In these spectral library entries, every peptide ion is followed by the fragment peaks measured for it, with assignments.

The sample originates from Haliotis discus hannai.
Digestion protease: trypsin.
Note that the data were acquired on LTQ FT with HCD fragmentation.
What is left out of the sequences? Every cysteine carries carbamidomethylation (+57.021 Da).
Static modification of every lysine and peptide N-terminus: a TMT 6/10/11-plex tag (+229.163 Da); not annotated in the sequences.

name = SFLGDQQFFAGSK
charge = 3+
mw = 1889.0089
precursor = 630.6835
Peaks
    120.08;186 [F immonium]
    136.08;53
    169.13;50
    175.12;127
    198.08;91
    216.62;53
    216.63;172
    230.11;40
    230.17;374 [intact tag]
    240.10;73
    241.08;77
    242.15;72
    248.18;55
    258.11;83
    302.11;43
    315.26;49
    334.14;59
    343.25;93
    376.28;299 [y1]
    463.31;164 [y2]
    464.27;83 [b2]
    502.32;54 [y3-18]
    520.33;613 [y3]
    529.31;146
    577.35;113 [b3]
    580.77;257
    591.37;407 [y4]
    634.37;85 [b4]
    701.36;45
    715.40;50
    720.41;136
    738.43;62 [y5]
    749.40;127 [b5]
    827.40;74
    830.42;999
    848.47;75
    901.50;54
    929.49;426
    1005.52;49 [b7]
    1042.58;97
END
ID confidence: very likely

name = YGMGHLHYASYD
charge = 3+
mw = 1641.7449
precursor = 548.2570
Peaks
    120.08;141
    134.04;121 [y1]
    136.08;999 [Y immonium]
    158.09;97
    175.12;341
    223.11;163
    230.17;966 [intact tag]
    243.05;96
    248.18;163
    273.13;106
    280.22;167
    288.20;142
    294.22;144
    306.16;109
    315.26;101
    336.76;167
    343.25;157
    350.76;99
    374.19;121
    376.28;421
    388.19;223 [b5^2+]
    400.28;106
    401.28;164
    433.30;302
    444.73;94 [b6^2+]
    456.32;122
    456.80;350
    473.33;323
    484.32;134
    499.27;268
    513.26;237 [b7^2+]
    545.30;115
    581.30;101 [b3]
    587.43;110
    638.32;213 [b4]
    642.33;119
    747.38;160 [a5]
    775.37;419 [b5]
    860.46;105 [a6]
    888.46;385 [b6]
END
ID confidence: near certain

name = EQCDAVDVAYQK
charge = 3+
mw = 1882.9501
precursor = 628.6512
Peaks
    136.08;154 [Y immonium]
    175.12;163
    176.16;62
    188.16;59
    230.17;999 [intact tag]
    233.13;111
    248.18;76
    285.12;90
    304.16;85
    313.24;62
    376.15;79
    376.28;406 [y1]
    401.27;56
    415.29;275
    446.24;96
    464.23;88
    487.27;73 [b2]
    487.31;77 [y2-17]
    504.33;187 [y2]
    507.84;55
    508.34;196
    539.34;81
    577.31;87
    598.86;104
    601.39;110
    621.37;97
    648.35;84
    660.35;56
    667.40;157 [y3]
    690.31;123
    725.42;58
    738.43;80 [y4]
    762.33;203 [b4]
    808.38;57
    833.37;183 [b5]
    858.50;64
    864.45;94
    864.95;178
    922.42;77
    1047.46;175 [b7]
END
ID confidence: very likely